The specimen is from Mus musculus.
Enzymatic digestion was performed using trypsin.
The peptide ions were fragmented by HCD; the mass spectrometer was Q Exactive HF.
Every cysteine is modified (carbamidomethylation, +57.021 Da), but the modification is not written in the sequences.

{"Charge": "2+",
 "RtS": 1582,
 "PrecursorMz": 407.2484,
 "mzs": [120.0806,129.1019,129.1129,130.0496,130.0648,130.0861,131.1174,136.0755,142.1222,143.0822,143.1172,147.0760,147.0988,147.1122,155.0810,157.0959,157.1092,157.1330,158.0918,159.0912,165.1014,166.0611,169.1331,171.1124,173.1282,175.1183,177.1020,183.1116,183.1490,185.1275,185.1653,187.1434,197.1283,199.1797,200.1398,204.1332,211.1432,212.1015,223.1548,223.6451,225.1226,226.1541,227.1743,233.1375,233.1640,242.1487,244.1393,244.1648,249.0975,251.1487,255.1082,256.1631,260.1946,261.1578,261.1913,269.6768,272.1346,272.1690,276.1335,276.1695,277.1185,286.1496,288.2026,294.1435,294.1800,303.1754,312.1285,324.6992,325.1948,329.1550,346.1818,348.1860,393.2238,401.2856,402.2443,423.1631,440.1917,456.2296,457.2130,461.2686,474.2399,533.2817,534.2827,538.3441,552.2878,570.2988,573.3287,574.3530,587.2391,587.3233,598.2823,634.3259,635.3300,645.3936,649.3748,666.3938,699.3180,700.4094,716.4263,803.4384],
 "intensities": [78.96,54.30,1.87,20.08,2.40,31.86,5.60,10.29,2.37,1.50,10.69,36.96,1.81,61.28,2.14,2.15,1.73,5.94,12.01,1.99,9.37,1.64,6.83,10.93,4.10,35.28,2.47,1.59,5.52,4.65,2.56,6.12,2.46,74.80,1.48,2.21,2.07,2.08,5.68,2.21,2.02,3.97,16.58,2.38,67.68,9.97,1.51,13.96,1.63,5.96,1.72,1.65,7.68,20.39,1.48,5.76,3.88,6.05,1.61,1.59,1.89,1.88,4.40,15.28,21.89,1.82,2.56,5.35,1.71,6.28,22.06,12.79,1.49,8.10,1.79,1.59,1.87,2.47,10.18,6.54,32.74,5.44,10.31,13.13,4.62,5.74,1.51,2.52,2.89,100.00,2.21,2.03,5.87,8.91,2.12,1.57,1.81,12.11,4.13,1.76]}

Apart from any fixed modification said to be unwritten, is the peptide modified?
Nope.

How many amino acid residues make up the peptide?
Its length is 7 residues.

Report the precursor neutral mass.
812.482 Da, i.e. (m/z − 1.00728) × 2.

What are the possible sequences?
LILQGNR
Reliability: 0.98

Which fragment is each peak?
129.1129 -> imm R, 157.1092 -> y1-H2O, 158.0918 -> y1-NH3, 175.1183 -> y1, 199.1797 -> a2, 227.1743 -> b2, 272.1346 -> y2-NH3, 329.1550 -> y3-NH3, 346.1818 -> y3, 456.2296 -> y4-H2O, 457.2130 -> y4-NH3, 474.2399 -> y4, 570.2988 -> y5-NH3, 587.3233 -> y5, 700.4094 -> y6

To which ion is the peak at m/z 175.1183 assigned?
m/z 175.1183 is identified as y1, representing the last residue (R), charge 1+.

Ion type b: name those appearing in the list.
b2.